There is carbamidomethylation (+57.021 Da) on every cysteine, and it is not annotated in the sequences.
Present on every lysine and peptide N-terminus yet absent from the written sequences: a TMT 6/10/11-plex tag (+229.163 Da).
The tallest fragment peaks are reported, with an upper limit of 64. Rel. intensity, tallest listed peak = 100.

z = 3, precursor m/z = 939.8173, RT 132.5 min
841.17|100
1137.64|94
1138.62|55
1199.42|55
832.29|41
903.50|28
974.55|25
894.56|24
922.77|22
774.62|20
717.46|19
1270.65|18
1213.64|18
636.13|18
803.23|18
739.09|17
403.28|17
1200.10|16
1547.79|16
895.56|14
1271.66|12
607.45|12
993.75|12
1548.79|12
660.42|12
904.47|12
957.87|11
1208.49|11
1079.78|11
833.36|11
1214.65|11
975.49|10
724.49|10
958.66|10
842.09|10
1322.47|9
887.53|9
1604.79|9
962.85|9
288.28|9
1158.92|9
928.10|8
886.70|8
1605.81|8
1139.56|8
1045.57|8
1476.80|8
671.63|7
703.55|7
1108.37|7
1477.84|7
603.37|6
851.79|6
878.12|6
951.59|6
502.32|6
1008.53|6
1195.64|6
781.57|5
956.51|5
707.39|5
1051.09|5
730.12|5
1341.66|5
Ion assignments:
- 288.28: y2
- 403.28: y3
- 502.32: y4
- 603.37: y5
- 607.45: y13 2+
- 636.13: y14 2+
- 660.42: y6
- 671.63: y15 2+
- 703.55: b13 2+
- 717.46: y7
- 724.49: b4
- 730.12: b14-H2O 2+
- 739.09: b14 2+
- 774.62: b15 2+
- 781.57: b5
- 803.23: b16 2+
- 832.29: y8
- 833.36: y8 isotope
- 841.17: y20 2+
- 851.79: b17 2+
- 878.12: b18-H2O 2+
- 894.56: b6
- 895.56: b6 isotope
- 903.50: y9
- 904.47: y9 isotope
- 922.77: b19 2+
- 951.59: b7
- 956.51: y10-H2O
- 957.87: b20 2+
- 962.85: y23 2+
- 974.55: y10
- 975.49: y10 isotope
- 993.75: b21 2+
- 1008.53: b8
- 1045.57: y11
- 1051.09: b22 2+
- 1079.78: b23 2+
- 1108.37: b24 2+
- 1137.64: b9
- 1138.62: b9 isotope
- 1158.92: b25 2+
- 1195.64: y13-H2O
- 1199.42: b26-H2O 2+
- 1208.49: b26 2+
- 1213.64: y13
- 1214.65: y13 isotope
- 1270.65: y14
- 1271.66: y14 isotope
- 1322.47: b28 2+
- 1341.66: y15
- 1476.80: b14
- 1477.84: b14 isotope
- 1547.79: b15
- 1548.79: b15 isotope
- 1604.79: b16
- 1605.81: b16 isotope
Candidate: FSLFGLGGEPGGGAAGPAAAADGGTVDLR
Est. probability: 0.99
Mods: only the fixed ones | Molecular formula: C121[13C]4H194N33[15N]O40 | Calculated mass: 2816.4296 Da | Precursor mass error: +0.2 ppm | Bond coverage: 22 of 28 | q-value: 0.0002 | Protein: Golgi-resident adenosine 3',5'-bisphosphate 3'-phosphatase (BPNT2, Q9NX62) | Observed mass: 2816.430 Da | Order not shown by the fragments: F1-F4, P10-G13

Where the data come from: The sample was prepared from Homo sapiens. Cleaved with trypsin. Instrument: Orbitrap Fusion Lumos (fragmentation by CID). Expect fragment mass errors of up to 0.5 m/z.